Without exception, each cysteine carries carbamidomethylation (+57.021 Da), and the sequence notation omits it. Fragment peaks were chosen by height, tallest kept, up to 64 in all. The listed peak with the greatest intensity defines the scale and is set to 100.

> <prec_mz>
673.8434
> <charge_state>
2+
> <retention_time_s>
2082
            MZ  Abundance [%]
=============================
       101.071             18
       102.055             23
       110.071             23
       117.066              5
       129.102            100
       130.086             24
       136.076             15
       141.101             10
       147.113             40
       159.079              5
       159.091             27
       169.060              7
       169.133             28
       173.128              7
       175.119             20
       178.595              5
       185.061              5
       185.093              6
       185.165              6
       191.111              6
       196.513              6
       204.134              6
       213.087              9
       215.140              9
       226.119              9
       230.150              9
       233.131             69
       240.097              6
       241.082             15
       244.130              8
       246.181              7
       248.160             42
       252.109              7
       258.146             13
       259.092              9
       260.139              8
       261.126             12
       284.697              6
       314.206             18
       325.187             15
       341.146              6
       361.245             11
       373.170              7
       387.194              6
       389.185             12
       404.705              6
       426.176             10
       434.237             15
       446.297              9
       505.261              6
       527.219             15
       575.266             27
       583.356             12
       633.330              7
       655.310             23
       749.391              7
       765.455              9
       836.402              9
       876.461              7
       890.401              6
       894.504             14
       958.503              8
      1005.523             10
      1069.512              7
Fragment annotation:
101.071  imm. Q
102.055  imm. E
110.071  imm. H
129.102  y1-H2O
130.086  y1-NH3
147.113  y1
233.131  a2
246.181  y2
261.126  b2
325.187  b3-CH4SO
389.185  b3
446.297  y4
583.356  y5
894.504  y8-CH4SO
958.503  y8
Assignment: M[Oxidation]IQEVM[Oxidation]HSLVK
Probability correct: 0.99
Lower-ranked matches: nothing close
Modified residues: oxidation on M1 and oxidation on M6; Molecular formula: C57H99N15O18S2; Bond coverage: 6 of 10; Source protein: Exocyst complex component 2 (EXOC2, Q96KP1); Protein positions: 505-515; Organism: Homo sapiens; Neutral mass: 1345.672 Da

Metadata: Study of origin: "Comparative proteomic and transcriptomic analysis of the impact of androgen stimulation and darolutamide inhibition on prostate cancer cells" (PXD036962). The sample was prepared from Homo sapiens. VCaP cells lysed in 5% SDS, trypsin digestion (S-trap), high-pH reverse phase fractionation into 6 fractions, 2 h nanoLC-MS/MS on Q Exactive Plus, label-free quantification with MaxQuant. Sample details: strain: VCaP; material: prostate cancer cell line. enzyme=trypsin. Setup: Q Exactive Plus, HCD.